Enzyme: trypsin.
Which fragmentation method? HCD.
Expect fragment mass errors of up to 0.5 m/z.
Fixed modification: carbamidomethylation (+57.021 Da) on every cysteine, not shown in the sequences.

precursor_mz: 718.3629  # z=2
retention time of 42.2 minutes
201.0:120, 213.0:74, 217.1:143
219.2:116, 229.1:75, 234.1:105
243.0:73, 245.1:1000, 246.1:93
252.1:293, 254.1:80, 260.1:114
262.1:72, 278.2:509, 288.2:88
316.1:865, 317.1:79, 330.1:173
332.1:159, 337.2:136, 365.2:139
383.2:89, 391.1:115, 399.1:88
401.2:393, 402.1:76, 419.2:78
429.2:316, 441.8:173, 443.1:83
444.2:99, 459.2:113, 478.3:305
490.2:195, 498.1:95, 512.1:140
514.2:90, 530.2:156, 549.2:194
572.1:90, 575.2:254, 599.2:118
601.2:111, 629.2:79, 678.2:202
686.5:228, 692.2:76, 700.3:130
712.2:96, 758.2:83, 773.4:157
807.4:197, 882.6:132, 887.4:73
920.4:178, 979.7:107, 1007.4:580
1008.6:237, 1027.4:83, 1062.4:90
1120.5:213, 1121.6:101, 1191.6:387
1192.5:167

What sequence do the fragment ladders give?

The precursor sits at m/z 718.3629 with charge 2+, so the neutral mass is 1434.711 Da.

The y series goes from the C-terminus, and its starting value is water plus a proton (19.018):
y2 278.2: +259.2 = a gap (could be C(+57.02) + V, or K/Q + M, in either order)
y3 391.1: +112.9 = L/I
y4 478.3: +87.2 = S
y5 549.2: +70.9 = A
y6 678.2: +129.0 = E
y7 807.4: +129.2 = E
y8 920.4: +113.0 = L/I
y9 1007.4: +87.0 = S
y10 1120.5: +113.1 = L/I
y11 1191.6: +71.1 = A
Whole peptide (MH+) minus the last y ion: 244.1 = a gap (could be D + E, or F + P, or L/I + M, or M(+15.99) + P, in either order)

b ladder from the N-terminus, baseline proton = 1.007:
b2 245.1: +244.1 = a gap (could be D + E, or F + P, or L/I + M, or M(+15.99) + P, in either order)
b3 316.1: +71.0 = A
b4 429.2: +113.1 = L/I
b6 629.2: +200.0 = a gap (could be A + E, or L/I + S, or T + V, in either order)
b7 758.2: +129.0 = E
b8 887.4: +129.2 = E

So far the sequence reads [244.1 Da]ALSLEEASL[259.2 Da], with masses in place of the unread parts. Leu and Ile weigh the same, so both are written L.

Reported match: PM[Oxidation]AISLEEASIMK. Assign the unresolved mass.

The gap of 244.1 is PM[Oxidation], calculated 244.088.
The gap of 259.2 is MK, calculated 259.135.
Calculated mass 1434.710 Da; observed 1434.711 Da.

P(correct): 0.99
Ion assignments: 217.1 is a2 | 245.1 is b2 | 260.1 is y2-H2O | 278.2 is y2 | 288.2 is a3 | 316.1 is b3 | 391.1 is y3 | 401.2 is a4 | 429.2 is b4 | 478.3 is y4 | 498.1 is b5-H2O | 549.2 is y5 | 629.2 is b6 | 678.2 is y6 | 758.2 is b7 | 807.4 is y7 | 887.4 is b8 | 920.4 is y8 | 1007.4 is y9 | 1008.6 is y9 M+1 | 1027.4 is b10-H2O | 1120.5 is y10 | 1121.6 is y10 M+1 | 1191.6 is y11 | 1192.5 is y11 M+1